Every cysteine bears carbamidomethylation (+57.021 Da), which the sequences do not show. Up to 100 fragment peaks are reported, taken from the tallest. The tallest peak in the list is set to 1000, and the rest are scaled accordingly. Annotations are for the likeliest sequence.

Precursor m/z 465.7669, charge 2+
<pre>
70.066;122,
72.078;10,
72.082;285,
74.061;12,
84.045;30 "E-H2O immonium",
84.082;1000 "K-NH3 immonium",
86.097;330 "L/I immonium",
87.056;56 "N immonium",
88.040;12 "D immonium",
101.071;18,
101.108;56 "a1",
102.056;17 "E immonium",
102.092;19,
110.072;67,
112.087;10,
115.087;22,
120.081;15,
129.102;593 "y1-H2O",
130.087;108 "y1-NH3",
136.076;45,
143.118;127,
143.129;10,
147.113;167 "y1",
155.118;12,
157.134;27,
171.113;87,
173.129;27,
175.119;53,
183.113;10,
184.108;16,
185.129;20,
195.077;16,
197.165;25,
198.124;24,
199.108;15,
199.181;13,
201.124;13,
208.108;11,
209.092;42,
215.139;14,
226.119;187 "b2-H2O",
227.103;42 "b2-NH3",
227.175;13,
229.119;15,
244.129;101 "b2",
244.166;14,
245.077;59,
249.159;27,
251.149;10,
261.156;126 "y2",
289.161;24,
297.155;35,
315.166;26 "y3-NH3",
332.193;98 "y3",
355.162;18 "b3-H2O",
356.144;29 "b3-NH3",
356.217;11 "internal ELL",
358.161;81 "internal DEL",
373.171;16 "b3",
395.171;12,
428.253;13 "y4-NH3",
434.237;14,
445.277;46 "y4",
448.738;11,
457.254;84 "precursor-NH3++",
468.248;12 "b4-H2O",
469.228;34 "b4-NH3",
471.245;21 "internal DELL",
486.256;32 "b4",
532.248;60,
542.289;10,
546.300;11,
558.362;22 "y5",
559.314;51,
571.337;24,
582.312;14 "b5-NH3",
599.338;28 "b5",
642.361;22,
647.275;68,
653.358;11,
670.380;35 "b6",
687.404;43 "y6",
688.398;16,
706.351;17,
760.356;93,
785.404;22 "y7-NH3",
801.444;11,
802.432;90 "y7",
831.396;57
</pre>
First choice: KDELLANK [0.99]
Modified residues: none
Bond coverage: 7 of 7
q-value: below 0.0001
Precursor neutral mass: 929.519 Da

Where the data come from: Protein digestion was performed with trypsin. The fragmentation method was HCD.